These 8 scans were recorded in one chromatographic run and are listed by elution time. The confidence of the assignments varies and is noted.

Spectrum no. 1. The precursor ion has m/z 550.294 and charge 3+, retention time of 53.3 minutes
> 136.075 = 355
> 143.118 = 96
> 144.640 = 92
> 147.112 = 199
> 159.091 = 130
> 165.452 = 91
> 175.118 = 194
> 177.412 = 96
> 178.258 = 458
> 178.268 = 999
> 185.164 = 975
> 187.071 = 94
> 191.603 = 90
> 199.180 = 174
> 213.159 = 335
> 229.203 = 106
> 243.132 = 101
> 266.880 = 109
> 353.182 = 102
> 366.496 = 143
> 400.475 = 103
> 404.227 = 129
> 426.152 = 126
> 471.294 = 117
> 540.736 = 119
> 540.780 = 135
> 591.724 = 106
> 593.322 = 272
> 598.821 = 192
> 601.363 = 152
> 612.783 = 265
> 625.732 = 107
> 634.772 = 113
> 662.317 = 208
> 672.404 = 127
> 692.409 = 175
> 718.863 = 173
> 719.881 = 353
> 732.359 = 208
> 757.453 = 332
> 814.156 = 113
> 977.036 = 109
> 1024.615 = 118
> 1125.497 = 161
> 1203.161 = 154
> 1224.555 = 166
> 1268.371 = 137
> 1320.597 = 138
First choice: VLLVVDEPH(cam)ADWAK
ID confidence: 30%
Explained peaks:
> 136.075 = 355 = ?
> 143.118 = 96 = ?
> 144.640 = 92 = ?
> 147.112 = 199 = y1
> 159.091 = 130 = immonium W
> 165.452 = 91 = ?
> 175.118 = 194 = ?
> 177.412 = 96 = ?
> 178.258 = 458 = ?
> 178.268 = 999 = ?
> 185.164 = 975 = a2
> 187.071 = 94 = ?
> 191.603 = 90 = ?
> 199.180 = 174 = ?
> 213.159 = 335 = b2
> 229.203 = 106 = ?
> 243.132 = 101 = ?
> 266.880 = 109 = ?
> 353.182 = 102 = ?
> 366.496 = 143 = ?
> 400.475 = 103 = ?
> 404.227 = 129 = y3
> 426.152 = 126 = ?
> 471.294 = 117 = ?
> 540.736 = 119 = ?
> 540.780 = 135 = ?
> 591.724 = 106 = ?
> 593.322 = 272 = ?
> 598.821 = 192 = ?
> 601.363 = 152 = ?
> 612.783 = 265 = y10 2+
> 625.732 = 107 = ?
> 634.772 = 113 = ?
> 662.317 = 208 = y11 2+
> 672.404 = 127 = ?
> 692.409 = 175 = ?
> 718.863 = 173 = y12 2+
> 719.881 = 353 = ?
> 732.359 = 208 = ?
> 757.453 = 332 = ?
> 814.156 = 113 = ?
> 977.036 = 109 = ?
> 1024.615 = 118 = ?
> 1125.497 = 161 = y9
> 1203.161 = 154 = ?
> 1224.555 = 166 = y10
> 1268.371 = 137 = ?
> 1320.597 = 138 = ?

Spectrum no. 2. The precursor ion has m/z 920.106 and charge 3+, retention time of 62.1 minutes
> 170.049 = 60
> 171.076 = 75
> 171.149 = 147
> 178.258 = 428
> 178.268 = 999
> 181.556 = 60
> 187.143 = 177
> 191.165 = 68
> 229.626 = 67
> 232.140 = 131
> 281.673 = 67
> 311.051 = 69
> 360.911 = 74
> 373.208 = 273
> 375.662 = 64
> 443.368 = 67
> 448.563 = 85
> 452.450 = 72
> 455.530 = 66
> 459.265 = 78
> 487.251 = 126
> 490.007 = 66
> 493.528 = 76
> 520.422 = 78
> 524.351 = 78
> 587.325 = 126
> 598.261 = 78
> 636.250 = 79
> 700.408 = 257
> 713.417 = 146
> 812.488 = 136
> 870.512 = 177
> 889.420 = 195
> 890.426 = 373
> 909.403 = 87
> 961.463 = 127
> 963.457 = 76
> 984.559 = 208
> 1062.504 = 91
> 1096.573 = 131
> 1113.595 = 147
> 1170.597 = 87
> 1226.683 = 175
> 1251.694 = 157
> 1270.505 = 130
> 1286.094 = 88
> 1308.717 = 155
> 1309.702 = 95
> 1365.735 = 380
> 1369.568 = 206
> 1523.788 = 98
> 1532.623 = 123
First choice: unknown

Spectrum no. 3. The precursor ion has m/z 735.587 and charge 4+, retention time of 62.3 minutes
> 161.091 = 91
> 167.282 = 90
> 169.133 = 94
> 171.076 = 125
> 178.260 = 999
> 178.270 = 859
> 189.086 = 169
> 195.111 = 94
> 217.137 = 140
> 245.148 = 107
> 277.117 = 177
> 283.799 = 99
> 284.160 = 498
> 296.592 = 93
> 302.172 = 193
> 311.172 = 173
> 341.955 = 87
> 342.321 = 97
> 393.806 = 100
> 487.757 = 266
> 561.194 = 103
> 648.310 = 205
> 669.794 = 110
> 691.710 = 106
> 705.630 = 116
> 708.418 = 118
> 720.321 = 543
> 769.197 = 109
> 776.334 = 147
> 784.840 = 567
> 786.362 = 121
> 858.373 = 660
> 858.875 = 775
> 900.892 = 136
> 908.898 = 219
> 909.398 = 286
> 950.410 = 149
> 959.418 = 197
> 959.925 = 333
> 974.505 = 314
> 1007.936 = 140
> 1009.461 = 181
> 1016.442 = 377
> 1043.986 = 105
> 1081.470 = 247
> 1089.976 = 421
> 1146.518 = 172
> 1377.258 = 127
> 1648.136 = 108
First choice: STLMNTLFNTTFETEEASHHE(me)AC(cam)VR
ID confidence: 75%
Alternatives: STLMNTLFNTTFETEEASHHEAC(cam)VR(me) 5%
These differ only in where the modification sits.
Explained peaks, taking the likeliest candidate:
> 161.091 = 91 = a2
> 167.282 = 90 = ?
> 169.133 = 94 = ?
> 171.076 = 125 = b2-H2O
> 178.260 = 999 = ?
> 178.270 = 859 = ?
> 189.086 = 169 = b2
> 195.111 = 94 = ?
> 217.137 = 140 = ?
> 245.148 = 107 = ?
> 277.117 = 177 = internal FE
> 283.799 = 99 = ?
> 284.160 = 498 = b3-H2O
> 296.592 = 93 = ?
> 302.172 = 193 = b3
> 311.172 = 173 = ?
> 341.955 = 87 = ?
> 342.321 = 97 = ?
> 393.806 = 100 = ?
> 487.757 = 266 = ?
> 561.194 = 103 = ?
> 648.310 = 205 = ?
> 669.794 = 110 = y11 2+
> 691.710 = 106 = ?
> 705.630 = 116 = ?
> 708.418 = 118 = ?
> 720.321 = 543 = y12 2+
> 769.197 = 109 = ?
> 776.334 = 147 = y13-NH3 2+
> 784.840 = 567 = y13 2+
> 786.362 = 121 = ?
> 858.373 = 660 = y14 2+
> 858.875 = 775 = y14 2+ isotope
> 900.892 = 136 = ?
> 908.898 = 219 = y15 2+
> 909.398 = 286 = y15 2+ isotope
> 950.410 = 149 = y16-H2O 2+
> 959.418 = 197 = y16 2+
> 959.925 = 333 = y16 2+ isotope
> 974.505 = 314 = ?
> 1007.936 = 140 = y17-NH3 2+
> 1009.461 = 181 = y8
> 1016.442 = 377 = y17 2+
> 1043.986 = 105 = ?
> 1081.470 = 247 = y18-NH3 2+
> 1089.976 = 421 = y18 2+
> 1146.518 = 172 = b20 2+
> 1377.258 = 127 = ?
> 1648.136 = 108 = ?

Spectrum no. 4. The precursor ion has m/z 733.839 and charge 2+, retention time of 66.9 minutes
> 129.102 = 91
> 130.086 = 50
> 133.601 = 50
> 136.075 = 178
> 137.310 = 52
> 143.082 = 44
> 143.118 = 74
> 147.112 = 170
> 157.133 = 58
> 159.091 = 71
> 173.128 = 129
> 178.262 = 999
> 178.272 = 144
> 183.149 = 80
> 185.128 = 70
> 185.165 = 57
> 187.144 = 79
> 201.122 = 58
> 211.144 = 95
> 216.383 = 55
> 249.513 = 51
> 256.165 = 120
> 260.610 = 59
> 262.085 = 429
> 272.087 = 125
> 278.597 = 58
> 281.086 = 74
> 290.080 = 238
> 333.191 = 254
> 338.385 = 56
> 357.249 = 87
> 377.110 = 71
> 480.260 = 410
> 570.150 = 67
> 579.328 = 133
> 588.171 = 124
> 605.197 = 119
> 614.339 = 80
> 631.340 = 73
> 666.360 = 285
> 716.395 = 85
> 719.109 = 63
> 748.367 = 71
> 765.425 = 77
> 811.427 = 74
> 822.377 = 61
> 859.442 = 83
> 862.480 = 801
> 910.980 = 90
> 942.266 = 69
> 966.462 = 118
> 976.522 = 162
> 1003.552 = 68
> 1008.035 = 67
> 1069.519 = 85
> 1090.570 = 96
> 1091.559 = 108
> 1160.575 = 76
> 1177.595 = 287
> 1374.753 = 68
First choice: no confident match

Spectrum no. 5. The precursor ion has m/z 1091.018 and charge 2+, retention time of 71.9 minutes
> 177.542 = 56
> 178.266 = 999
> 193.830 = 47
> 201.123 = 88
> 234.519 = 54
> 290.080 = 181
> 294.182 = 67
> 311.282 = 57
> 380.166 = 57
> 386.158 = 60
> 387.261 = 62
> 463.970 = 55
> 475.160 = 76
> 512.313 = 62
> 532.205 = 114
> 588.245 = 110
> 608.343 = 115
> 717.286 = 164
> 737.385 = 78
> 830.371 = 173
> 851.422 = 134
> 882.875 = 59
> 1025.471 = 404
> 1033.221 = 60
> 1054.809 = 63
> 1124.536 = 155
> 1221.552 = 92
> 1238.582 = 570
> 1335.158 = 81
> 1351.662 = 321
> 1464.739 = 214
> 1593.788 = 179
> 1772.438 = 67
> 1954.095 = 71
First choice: unidentified

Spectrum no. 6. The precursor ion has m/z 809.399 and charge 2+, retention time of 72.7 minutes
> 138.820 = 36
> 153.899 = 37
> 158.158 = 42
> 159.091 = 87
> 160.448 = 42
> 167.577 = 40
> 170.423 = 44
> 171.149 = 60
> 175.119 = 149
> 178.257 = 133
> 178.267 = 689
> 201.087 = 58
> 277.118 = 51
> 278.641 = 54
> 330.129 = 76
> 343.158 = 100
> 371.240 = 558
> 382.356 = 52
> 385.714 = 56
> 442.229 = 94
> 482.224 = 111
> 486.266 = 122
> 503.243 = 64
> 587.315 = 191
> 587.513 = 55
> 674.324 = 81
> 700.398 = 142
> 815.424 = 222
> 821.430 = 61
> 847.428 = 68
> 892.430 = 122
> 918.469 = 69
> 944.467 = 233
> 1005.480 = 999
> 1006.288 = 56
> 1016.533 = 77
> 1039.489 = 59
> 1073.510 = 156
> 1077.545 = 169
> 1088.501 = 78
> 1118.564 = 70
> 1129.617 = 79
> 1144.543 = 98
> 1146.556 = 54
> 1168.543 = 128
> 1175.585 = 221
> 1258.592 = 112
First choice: unassigned

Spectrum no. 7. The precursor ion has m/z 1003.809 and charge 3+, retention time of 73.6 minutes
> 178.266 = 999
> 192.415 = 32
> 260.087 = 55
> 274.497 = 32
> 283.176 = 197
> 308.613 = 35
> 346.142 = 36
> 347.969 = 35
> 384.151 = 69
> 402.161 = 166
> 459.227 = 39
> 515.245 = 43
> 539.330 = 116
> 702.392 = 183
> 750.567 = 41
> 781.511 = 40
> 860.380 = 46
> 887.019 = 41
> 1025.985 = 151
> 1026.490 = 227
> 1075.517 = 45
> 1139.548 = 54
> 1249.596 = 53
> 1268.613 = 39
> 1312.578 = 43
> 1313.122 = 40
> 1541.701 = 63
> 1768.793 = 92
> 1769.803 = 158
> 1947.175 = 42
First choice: SGDAAIVDMVPGKPMC(cam)VESFSD(me)YPPLGR
ID confidence: 20%
Alternatives: SGDAAIVDMVPGKPMC(cam)VE(me)SFSDYPPLGR 15%
These differ only in where the modification sits.
Explained peaks, taking the likeliest candidate:
> 178.266 = 999 = ?
> 192.415 = 32 = ?
> 260.087 = 55 = b3
> 274.497 = 32 = ?
> 283.176 = 197 = internal PGK
> 308.613 = 35 = ?
> 346.142 = 36 = internal VDM
> 347.969 = 35 = ?
> 384.151 = 69 = b5-H2O
> 402.161 = 166 = b5
> 459.227 = 39 = internal IVDM
> 515.245 = 43 = b6
> 539.330 = 116 = y5
> 702.392 = 183 = y6
> 750.567 = 41 = ?
> 781.511 = 40 = ?
> 860.380 = 46 = b9
> 887.019 = 41 = ?
> 1025.985 = 151 = y18 2+
> 1026.490 = 227 = y18 2+ isotope
> 1075.517 = 45 = y19 2+
> 1139.548 = 54 = ?
> 1249.596 = 53 = ?
> 1268.613 = 39 = ?
> 1312.578 = 43 = ?
> 1313.122 = 40 = ?
> 1541.701 = 63 = ?
> 1768.793 = 92 = y15
> 1769.803 = 158 = y15 isotope
> 1947.175 = 42 = ?

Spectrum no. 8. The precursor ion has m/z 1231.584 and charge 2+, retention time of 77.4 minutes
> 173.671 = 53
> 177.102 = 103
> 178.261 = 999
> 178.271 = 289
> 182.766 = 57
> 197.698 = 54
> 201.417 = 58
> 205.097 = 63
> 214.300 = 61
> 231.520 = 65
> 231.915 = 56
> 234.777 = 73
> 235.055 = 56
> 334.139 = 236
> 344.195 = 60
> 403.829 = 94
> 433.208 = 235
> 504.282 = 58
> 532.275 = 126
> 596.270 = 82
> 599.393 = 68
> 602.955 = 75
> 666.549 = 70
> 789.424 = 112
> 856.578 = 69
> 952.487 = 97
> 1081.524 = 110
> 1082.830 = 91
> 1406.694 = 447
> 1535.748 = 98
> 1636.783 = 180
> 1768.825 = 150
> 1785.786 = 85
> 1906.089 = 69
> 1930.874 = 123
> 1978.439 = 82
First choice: GFEVVYMTEPIDEYC(pam)VQQLK
ID confidence: 70%
Explained peaks:
> 173.671 = 53 = ?
> 177.102 = 103 = a2
> 178.261 = 999 = ?
> 178.271 = 289 = ?
> 182.766 = 57 = ?
> 197.698 = 54 = ?
> 201.417 = 58 = ?
> 205.097 = 63 = b2
> 214.300 = 61 = ?
> 231.520 = 65 = ?
> 231.915 = 56 = ?
> 234.777 = 73 = ?
> 235.055 = 56 = ?
> 334.139 = 236 = b3
> 344.195 = 60 = ?
> 403.829 = 94 = ?
> 433.208 = 235 = b4
> 504.282 = 58 = a5
> 532.275 = 126 = b5
> 596.270 = 82 = ?
> 599.393 = 68 = ?
> 602.955 = 75 = ?
> 666.549 = 70 = ?
> 789.424 = 112 = y6
> 856.578 = 69 = ?
> 952.487 = 97 = y7
> 1081.524 = 110 = y8
> 1082.830 = 91 = ?
> 1406.694 = 447 = y11
> 1535.748 = 98 = y12
> 1636.783 = 180 = y13
> 1768.825 = 150 = ?
> 1785.786 = 85 = ?
> 1906.089 = 69 = ?
> 1930.874 = 123 = y15
> 1978.439 = 82 = ?

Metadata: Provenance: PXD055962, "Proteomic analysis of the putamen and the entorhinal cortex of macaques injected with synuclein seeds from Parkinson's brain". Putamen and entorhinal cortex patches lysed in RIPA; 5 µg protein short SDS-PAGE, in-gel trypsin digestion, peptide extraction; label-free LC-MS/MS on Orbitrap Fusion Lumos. Experimental condition: organism: Papio (baboon). The protein sample was treated with trypsin for digestion. Data were collected with HCD fragmentation on Orbitrap Fusion Lumos.